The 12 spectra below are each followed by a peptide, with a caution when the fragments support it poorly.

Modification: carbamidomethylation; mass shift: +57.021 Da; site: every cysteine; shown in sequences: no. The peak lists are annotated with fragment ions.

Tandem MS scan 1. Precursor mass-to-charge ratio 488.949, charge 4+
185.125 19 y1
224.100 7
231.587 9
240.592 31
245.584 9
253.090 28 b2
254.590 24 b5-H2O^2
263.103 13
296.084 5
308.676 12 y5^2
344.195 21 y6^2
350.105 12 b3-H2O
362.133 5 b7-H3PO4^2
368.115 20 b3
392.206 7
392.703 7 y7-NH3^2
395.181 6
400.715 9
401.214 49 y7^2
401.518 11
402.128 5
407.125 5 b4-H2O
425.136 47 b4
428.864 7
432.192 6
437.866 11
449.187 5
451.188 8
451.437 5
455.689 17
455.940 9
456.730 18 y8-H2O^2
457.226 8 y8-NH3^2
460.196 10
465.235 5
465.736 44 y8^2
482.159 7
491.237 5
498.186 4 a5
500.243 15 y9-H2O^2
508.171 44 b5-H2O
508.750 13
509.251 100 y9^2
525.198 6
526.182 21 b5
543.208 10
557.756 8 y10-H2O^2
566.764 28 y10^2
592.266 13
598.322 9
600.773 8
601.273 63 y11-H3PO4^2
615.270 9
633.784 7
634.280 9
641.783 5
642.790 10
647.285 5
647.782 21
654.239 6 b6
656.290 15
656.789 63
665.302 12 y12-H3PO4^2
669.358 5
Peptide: HDDGTQS[Phospho]DSENAGAHR[Label:13C(6)15N(4)]R[Label:13C(6)15N(4)], probability 0.85 or HDDGTQSDS[Phospho]ENAGAHR[Label:13C(6)15N(4)]R[Label:13C(6)15N(4)], probability 0.10
Modifications: phosphorylation on S7, a heavy SILAC label on R16 and a heavy SILAC label on R17
Bonds covered: 12 of 16
Observed mass: 1951.767 Da

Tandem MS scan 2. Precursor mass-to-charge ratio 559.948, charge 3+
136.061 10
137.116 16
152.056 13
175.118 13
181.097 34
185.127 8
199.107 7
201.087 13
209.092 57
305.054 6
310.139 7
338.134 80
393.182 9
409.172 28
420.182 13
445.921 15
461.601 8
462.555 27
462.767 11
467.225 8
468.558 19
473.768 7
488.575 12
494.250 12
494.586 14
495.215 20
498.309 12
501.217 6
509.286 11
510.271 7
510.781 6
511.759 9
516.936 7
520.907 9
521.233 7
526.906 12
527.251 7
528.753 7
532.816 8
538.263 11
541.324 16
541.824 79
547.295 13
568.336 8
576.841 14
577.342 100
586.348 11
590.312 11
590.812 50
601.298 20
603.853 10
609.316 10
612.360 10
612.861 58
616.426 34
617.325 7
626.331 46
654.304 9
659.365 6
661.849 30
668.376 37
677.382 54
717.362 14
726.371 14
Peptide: unassigned
Observed mass: 1676.822 Da

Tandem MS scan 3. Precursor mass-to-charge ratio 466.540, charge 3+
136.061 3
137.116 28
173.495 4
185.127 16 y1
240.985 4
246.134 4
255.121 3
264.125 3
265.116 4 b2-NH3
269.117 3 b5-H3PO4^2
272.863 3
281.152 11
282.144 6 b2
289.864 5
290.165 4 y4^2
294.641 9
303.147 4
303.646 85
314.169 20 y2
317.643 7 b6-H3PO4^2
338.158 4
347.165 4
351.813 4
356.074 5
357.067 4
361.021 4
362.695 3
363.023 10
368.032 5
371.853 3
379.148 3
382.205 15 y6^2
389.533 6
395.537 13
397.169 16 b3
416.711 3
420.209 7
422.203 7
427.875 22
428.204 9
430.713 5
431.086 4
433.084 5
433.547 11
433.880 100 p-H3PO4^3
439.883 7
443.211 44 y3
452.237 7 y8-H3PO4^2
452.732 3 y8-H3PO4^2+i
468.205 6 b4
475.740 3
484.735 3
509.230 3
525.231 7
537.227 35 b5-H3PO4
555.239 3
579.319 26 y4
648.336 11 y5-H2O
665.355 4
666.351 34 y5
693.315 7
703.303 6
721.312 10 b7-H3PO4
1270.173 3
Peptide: DR[Label:13C(6)15N(4)]DAS[Phospho]PSK[Label:13C(6)15N(2)]EER[Label:13C(6)15N(4)], probability 0.99
Modifications: a heavy SILAC label on R2, phosphorylation on S5, a heavy SILAC label on K8 and a heavy SILAC label on R11
Bonds covered: 9 of 10
Observed mass: 1396.598 Da

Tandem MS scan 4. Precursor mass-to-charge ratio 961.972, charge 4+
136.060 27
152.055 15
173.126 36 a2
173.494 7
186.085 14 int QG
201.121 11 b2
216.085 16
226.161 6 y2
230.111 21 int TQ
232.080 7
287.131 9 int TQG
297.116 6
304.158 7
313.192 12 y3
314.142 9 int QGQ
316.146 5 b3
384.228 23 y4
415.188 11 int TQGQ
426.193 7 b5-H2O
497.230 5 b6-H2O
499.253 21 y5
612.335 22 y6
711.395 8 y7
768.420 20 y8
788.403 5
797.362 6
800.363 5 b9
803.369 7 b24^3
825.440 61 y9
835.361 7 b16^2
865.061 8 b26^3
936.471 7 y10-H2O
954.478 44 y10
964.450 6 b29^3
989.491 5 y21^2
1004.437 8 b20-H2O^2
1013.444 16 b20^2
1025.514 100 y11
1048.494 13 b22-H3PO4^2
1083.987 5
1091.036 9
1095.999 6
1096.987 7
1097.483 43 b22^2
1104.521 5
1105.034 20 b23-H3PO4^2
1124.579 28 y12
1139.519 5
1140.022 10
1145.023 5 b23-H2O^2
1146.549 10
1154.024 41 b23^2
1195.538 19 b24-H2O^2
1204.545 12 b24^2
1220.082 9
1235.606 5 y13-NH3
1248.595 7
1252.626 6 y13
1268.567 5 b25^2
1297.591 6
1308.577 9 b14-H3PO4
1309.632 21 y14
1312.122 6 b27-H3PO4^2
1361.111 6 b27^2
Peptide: SLDGAAAVDSADR[Label:13C(6)15N(4)]S[Phospho]PR[Label:13C(6)15N(4)]PTSAPAITQGQVAEGGVLDASAK[Label:13C(6)15N(2)], probability 0.75 or SLDGAAAVDS[Phospho]ADR[Label:13C(6)15N(4)]SPR[Label:13C(6)15N(4)]PTSAPAITQGQVAEGGVLDASAK[Label:13C(6)15N(2)], probability 0.20
Observed mass: 3843.859 Da

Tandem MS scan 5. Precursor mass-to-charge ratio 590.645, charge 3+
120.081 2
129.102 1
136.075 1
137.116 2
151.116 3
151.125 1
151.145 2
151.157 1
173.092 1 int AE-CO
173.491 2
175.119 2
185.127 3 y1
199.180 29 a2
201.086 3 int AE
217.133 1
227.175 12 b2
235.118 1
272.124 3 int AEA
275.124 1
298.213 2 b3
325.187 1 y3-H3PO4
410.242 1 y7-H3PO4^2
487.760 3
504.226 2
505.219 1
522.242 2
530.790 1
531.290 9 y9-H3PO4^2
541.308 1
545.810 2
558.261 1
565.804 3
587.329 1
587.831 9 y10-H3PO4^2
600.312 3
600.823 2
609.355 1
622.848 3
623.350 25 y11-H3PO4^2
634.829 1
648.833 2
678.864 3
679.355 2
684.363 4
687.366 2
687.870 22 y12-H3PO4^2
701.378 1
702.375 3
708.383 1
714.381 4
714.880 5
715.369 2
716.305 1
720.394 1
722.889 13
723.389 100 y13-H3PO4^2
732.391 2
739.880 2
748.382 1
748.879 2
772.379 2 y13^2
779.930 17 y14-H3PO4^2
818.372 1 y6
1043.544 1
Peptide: LLAEALNQVTQR[Label:13C(6)15N(4)]AS[Phospho]R[Label:13C(6)15N(4)], probability 0.90 or LLAEALNQVT[Phospho]QR[Label:13C(6)15N(4)]ASR[Label:13C(6)15N(4)], probability 0.10
Modifications: a heavy SILAC label on R12, phosphorylation on S14 and a heavy SILAC label on R15
Bonds covered: 4 of 14
Observed mass: 1768.913 Da

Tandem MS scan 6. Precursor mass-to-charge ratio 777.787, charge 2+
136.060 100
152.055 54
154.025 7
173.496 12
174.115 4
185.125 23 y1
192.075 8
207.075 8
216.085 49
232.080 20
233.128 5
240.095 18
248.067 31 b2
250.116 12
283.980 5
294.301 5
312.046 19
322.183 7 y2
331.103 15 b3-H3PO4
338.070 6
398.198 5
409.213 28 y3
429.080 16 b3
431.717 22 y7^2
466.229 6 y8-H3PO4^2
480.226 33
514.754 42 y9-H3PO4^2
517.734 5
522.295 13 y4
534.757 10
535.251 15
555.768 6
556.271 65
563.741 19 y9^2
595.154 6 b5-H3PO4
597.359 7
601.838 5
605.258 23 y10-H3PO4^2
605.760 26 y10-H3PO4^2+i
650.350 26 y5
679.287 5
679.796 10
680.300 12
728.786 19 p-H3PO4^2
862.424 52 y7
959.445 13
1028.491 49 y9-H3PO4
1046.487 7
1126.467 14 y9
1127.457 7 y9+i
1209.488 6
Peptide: SCT[Phospho]PS[Phospho]PDQISHR[Label:13C(6)15N(4)], probability 0.99
Modifications: phosphorylation on T3, phosphorylation on S5 and a heavy SILAC label on R12
Bonds covered: 8 of 11
Observed mass: 1553.559 Da

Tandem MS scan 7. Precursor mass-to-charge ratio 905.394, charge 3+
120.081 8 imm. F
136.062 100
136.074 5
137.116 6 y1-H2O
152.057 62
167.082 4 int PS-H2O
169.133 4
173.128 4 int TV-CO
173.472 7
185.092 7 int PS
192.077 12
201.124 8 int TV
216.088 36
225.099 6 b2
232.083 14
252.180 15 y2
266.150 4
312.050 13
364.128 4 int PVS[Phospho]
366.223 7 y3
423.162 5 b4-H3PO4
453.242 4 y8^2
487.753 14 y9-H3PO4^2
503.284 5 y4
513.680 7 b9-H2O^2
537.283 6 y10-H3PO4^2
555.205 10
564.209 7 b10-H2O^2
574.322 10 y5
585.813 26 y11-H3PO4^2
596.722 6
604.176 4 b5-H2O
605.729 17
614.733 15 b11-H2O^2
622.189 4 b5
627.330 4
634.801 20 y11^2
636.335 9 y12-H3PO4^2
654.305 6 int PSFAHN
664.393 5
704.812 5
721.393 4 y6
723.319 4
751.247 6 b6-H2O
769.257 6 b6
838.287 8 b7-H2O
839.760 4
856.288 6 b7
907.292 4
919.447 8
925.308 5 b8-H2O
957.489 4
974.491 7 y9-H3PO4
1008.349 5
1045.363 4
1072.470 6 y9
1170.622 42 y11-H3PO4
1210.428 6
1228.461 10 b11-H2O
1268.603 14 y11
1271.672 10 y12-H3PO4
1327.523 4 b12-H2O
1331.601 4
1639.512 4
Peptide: HSS[Phospho]ETFSSTTTVTPVS[Phospho]PSFAHNPK[Label:13C(6)15N(2)], probability 0.70 or HS[Phospho]SETFSSTTTVTPVS[Phospho]PSFAHNPK[Label:13C(6)15N(2)], probability 0.10 or HSS[Phospho]ETFSSTTTVTPVSPS[Phospho]FAHNPK[Label:13C(6)15N(2)], probability 0.10
Observed mass: 2713.160 Da

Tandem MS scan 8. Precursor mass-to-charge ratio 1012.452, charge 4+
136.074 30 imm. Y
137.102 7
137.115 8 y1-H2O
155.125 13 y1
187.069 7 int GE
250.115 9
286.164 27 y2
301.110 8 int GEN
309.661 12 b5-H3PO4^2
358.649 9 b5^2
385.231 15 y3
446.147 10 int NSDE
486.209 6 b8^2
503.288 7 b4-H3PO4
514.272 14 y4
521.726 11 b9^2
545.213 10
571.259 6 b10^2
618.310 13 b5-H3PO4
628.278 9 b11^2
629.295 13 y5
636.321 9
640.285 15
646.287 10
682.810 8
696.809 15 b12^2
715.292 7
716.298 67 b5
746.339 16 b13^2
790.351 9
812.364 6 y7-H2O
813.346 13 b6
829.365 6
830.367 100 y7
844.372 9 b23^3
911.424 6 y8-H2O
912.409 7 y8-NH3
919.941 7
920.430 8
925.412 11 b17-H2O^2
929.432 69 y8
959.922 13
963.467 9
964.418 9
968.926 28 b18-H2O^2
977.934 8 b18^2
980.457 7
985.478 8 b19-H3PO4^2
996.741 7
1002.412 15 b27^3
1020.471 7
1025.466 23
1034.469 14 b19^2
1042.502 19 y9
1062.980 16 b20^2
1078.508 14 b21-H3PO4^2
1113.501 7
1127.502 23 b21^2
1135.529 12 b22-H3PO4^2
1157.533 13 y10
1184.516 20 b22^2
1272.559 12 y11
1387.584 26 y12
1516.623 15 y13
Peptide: R[Label:13C(6)15N(4)]R[Label:13C(6)15N(4)]TS[Phospho]DPSAAVNHVSSTTSLGENYEDDDLVNSDEVMK[Label:13C(6)15N(2)], probability 0.70 or R[Label:13C(6)15N(4)]R[Label:13C(6)15N(4)]T[Phospho]SDPSAAVNHVSSTTSLGENYEDDDLVNSDEVMK[Label:13C(6)15N(2)], probability 0.15 or R[Label:13C(6)15N(4)]R[Label:13C(6)15N(4)]TSDPS[Phospho]AAVNHVSSTTSLGENYEDDDLVNSDEVMK[Label:13C(6)15N(2)], probability 0.15
Observed mass: 4045.779 Da

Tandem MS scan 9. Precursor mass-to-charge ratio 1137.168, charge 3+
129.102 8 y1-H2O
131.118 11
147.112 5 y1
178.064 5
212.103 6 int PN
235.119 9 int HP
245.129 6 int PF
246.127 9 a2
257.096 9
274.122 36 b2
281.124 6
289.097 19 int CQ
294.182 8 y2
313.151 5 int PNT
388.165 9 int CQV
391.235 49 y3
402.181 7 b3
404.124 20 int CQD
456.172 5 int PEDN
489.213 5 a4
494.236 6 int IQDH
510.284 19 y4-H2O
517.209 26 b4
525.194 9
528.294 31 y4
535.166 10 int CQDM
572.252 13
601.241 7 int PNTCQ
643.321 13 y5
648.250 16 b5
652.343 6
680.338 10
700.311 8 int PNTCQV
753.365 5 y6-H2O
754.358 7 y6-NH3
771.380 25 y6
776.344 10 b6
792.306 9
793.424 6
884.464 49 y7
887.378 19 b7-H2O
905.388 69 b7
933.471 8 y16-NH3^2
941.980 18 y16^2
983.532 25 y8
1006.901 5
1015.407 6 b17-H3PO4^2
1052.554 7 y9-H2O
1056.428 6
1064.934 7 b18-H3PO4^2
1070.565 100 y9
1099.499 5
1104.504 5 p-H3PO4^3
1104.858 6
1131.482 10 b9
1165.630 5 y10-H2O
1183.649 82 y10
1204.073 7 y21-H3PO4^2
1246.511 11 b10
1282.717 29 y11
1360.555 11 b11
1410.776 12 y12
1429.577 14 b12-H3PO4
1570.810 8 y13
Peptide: ICQDMKEPEDNS[Phospho]PNTCQVISVIQDHPFK, probability 0.99
Modifications: phosphorylation on S12
Bonds covered: 23 of 27
Observed mass: 3408.482 Da

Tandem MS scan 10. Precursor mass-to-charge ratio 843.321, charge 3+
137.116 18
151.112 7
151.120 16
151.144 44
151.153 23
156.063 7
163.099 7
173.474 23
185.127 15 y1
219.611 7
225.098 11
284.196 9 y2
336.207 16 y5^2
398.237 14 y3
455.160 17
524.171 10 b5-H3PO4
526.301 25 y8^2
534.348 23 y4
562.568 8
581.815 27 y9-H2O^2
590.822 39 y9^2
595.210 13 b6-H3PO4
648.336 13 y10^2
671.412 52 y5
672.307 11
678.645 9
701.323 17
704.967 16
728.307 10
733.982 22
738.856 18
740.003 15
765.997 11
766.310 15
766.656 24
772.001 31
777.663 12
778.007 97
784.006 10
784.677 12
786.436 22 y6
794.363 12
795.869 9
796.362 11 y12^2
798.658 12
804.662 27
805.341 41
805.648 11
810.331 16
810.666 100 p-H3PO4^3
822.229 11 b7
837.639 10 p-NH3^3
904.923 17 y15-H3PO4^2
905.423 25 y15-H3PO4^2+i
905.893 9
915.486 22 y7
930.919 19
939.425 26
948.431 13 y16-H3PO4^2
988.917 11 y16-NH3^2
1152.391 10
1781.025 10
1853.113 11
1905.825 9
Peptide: DDS[Phospho]HSAEDS[Phospho]EDEK[Label:13C(6)15N(2)]EDHK[Label:13C(6)15N(2)]NVR[Label:13C(6)15N(4)], probability 0.65 or DDSHS[Phospho]AEDS[Phospho]EDEK[Label:13C(6)15N(2)]EDHK[Label:13C(6)15N(2)]NVR[Label:13C(6)15N(4)], probability 0.30
Observed mass: 2526.941 Da

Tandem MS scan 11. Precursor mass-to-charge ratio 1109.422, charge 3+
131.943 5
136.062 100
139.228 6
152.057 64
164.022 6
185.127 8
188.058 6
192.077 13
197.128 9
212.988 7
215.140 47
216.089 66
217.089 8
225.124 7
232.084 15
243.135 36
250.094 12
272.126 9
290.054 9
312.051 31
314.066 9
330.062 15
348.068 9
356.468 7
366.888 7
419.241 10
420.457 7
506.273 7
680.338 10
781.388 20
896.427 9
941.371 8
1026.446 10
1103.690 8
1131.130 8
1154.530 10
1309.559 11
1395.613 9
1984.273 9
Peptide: not identified
Observed mass: 3325.244 Da

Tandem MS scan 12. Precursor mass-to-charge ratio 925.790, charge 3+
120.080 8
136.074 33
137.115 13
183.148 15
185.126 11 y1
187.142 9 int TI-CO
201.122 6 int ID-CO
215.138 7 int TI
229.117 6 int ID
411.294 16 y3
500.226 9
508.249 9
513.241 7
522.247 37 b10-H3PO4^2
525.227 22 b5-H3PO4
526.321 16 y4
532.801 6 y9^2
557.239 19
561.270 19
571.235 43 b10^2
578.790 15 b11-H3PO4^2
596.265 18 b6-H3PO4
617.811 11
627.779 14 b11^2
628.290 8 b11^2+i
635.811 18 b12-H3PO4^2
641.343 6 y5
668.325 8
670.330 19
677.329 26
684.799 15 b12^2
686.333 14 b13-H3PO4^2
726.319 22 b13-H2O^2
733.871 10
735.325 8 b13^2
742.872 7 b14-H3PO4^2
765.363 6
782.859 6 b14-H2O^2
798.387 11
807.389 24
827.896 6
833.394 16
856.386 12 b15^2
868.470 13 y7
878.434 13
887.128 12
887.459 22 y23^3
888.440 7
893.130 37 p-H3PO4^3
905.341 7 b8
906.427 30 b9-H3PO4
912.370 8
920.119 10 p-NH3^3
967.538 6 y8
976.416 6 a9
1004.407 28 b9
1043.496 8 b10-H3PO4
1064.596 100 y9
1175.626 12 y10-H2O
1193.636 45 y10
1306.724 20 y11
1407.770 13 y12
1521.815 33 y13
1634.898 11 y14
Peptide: DR[Label:13C(6)15N(4)]SSS[Phospho]APNVHINTIEPVNIDDLIR[Label:13C(6)15N(4)], probability 0.50 or DR[Label:13C(6)15N(4)]SS[Phospho]SAPNVHINTIEPVNIDDLIR[Label:13C(6)15N(4)], probability 0.30 or DR[Label:13C(6)15N(4)]S[Phospho]SSAPNVHINTIEPVNIDDLIR[Label:13C(6)15N(4)], probability 0.20
Observed mass: 2774.348 Da

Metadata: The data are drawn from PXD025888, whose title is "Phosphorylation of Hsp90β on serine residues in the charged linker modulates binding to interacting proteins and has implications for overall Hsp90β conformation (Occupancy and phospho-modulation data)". Sample: Homo sapiens. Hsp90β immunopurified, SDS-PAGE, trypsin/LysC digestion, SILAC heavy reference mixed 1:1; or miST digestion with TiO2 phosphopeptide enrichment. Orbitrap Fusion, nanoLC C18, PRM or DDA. The data come from Orbitrap Fusion.